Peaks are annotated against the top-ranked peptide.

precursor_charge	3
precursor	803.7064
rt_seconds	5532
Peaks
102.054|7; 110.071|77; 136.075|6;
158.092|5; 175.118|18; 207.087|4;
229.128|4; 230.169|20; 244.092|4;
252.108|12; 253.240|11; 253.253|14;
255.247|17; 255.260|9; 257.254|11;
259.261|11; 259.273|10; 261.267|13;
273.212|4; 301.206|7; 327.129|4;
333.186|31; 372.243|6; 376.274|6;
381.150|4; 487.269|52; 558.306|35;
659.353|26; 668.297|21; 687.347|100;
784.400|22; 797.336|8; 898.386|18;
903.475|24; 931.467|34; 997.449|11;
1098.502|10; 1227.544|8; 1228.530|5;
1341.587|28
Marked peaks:
687.347 → b5
110.071 → immonium H
487.269 → b3
558.306 → b4
931.467 → b7
333.186 → y3
1341.587 → y12
659.353 → a5
903.475 → a7
784.400 → b6
668.297 → y6
230.169 → tag ion
898.386 → y8
175.118 → y1
252.108 → HN internal
997.449 → y9
1098.502 → y10
1227.544 → y11
797.336 → y7
301.206 → b1
102.054 → immonium E
136.075 → immonium Y
372.243 → b2
158.092 → y1-NH3
273.212 → a1
381.150 → HNE internal
229.128 → y2-NH3
244.092 → NE internal
Shortlist:
1) (tmt)-AADAEPFHNETVTEGYDSAR 0.99
Modifications: a TMT 6/10/11-plex tag on the N-terminus
Chemical formula: C100[13C]4H154N27[15N]O38
Precursor mass error: -4.5 ppm
Matched intensity: 84%
Source protein: Uncharacterized protein (MGAL_10B030919, A0A8B6G9Z3)
Location: 67-86
Neutral mass: 2408.097 Da
Order taken from the database: G15-D17, S18-A19

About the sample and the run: Organism of origin: Mytilus galloprovincialis. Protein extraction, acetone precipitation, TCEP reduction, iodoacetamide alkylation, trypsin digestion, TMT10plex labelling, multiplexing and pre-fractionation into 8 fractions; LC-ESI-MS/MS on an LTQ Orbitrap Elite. Sample conditions: material: oocytes; multiplexed conditions: seawater control, DMSO 1.5 M, ethylene glycol 1.5 M, each cryoprotectant with flash freezing or monitored slow freezing; fraction: 1. Protease used: trypsin. Recorded on LTQ Orbitrap Elite.